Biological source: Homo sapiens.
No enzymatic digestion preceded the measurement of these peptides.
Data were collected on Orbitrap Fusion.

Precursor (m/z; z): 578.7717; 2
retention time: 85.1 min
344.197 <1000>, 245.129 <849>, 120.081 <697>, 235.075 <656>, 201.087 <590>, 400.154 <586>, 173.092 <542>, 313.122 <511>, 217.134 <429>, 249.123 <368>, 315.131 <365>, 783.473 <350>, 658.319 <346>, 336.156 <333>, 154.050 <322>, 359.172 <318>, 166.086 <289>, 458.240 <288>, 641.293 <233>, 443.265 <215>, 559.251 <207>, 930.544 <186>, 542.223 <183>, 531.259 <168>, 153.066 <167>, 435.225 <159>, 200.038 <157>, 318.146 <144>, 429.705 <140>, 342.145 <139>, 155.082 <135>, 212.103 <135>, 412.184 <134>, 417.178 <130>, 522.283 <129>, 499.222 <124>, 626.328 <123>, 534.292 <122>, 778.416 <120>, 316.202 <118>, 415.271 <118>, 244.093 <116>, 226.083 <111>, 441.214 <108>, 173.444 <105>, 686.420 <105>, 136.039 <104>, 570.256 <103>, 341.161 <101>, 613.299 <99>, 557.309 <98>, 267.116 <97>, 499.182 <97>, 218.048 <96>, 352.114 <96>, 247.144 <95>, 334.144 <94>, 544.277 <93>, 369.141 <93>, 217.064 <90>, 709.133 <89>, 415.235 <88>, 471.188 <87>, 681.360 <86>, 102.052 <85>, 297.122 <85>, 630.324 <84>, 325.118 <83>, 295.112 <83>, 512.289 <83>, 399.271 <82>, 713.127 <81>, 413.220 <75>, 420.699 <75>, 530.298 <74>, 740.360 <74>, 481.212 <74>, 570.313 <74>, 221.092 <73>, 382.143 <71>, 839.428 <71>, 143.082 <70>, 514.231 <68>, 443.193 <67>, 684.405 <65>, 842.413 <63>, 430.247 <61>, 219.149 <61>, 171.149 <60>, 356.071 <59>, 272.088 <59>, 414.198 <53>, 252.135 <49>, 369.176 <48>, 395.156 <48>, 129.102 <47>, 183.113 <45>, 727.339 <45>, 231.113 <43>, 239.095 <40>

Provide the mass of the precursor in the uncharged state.
Multiplying (m/z − 1.00728) by 2 gives a neutral mass of 1155.529 Da.

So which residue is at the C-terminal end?
It is phenylalanine (F).

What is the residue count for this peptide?
The peptide has 10 residues.

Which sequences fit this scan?
AENPFVVSM[Oxidation]F (confidence 95%); alternatively AENPFVVSMY (confidence 5%)
The fragments do not clearly separate these candidates.

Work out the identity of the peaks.
120.081 → imm. F
166.086 → y1
173.092 → a2
201.087 → b2
249.123 → y2-CH4SO
295.112 → y2-H2O
297.122 → b3-H2O
313.122 → y2
315.131 → b3
334.144 → internal VSM[Oxidation]
336.156 → y3-CH4SO
344.197 → internal PFV
359.172 → internal NPF
382.143 → y3-H2O
395.156 → b4-NH3
400.154 → y3
412.184 → b4
435.225 → y4-CH4SO
443.265 → internal PFVV
458.240 → internal NPFV
481.212 → y4-H2O
499.222 → y4
530.298 → internal PFVVS
531.259 → a5
534.292 → y5-CH4SO
542.223 → b5-NH3
559.251 → b5
570.256 → p-NH3++
630.324 → a6
641.293 → b6-NH3
658.319 → b6
681.360 → y6-CH4SO
740.360 → b7-NH3
778.416 → y7-CH4SO
842.413 → y7

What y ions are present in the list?
y1, y2, y3, y4 and y7.